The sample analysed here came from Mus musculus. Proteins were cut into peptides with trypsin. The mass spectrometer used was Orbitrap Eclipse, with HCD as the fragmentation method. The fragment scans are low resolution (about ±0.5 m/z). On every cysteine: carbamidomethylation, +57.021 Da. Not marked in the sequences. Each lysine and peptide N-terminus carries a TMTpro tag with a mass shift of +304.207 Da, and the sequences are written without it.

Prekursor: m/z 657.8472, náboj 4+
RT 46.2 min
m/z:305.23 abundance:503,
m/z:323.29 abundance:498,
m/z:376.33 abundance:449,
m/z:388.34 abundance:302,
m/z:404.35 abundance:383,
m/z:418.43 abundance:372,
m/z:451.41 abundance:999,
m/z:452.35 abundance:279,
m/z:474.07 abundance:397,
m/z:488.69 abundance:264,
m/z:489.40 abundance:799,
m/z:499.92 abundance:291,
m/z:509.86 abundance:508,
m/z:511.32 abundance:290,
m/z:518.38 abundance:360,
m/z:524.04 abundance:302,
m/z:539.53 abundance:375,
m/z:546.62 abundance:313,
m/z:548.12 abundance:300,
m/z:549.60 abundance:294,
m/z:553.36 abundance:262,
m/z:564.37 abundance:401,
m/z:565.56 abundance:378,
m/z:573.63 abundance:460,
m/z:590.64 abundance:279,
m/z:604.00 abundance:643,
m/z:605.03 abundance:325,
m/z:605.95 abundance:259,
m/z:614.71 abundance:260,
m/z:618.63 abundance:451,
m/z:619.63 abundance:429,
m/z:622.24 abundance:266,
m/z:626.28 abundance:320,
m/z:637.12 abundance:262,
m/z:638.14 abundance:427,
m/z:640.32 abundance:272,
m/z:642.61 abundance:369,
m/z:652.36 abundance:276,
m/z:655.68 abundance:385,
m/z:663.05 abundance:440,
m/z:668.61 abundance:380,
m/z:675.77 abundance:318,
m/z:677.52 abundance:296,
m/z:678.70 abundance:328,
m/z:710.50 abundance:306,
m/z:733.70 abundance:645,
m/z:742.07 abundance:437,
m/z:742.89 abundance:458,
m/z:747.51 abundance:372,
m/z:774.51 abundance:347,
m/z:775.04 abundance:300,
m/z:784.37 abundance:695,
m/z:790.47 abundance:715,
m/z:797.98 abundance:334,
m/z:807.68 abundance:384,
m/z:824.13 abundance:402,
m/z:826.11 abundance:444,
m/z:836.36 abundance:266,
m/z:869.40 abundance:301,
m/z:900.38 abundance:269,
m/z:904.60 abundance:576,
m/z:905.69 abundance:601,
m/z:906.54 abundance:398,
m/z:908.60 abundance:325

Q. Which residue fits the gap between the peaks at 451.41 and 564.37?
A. That is a gap of 112.96, so it matches leucine or isoleucine (L/I) (residue mass 113.08).

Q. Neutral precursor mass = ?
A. With 1.00728 as the proton mass, (m/z − 1.00728) × 4 = 2627.360 Da.

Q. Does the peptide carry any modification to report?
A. Yes, the peptide is modified: oxidation on M10.

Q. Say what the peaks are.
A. 451.41 (y1), 564.37 (y2), 677.52 (y8^2), 742.07 (y9^2), 376.33 (b1), 489.40 (b2), 790.47 (b5), 904.60 (b6), 905.69 (b13^2), 452.35 (y1+i)

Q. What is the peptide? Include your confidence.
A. AIEDGNLEEM(+15.99)EEEVRLK
Confidence: 0.99

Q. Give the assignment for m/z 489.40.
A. m/z: 489.40 | Ion: b2 | Description: the first 2 residues (AI), charge 1+

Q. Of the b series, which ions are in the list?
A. b1, b2, b5, b6 and b13.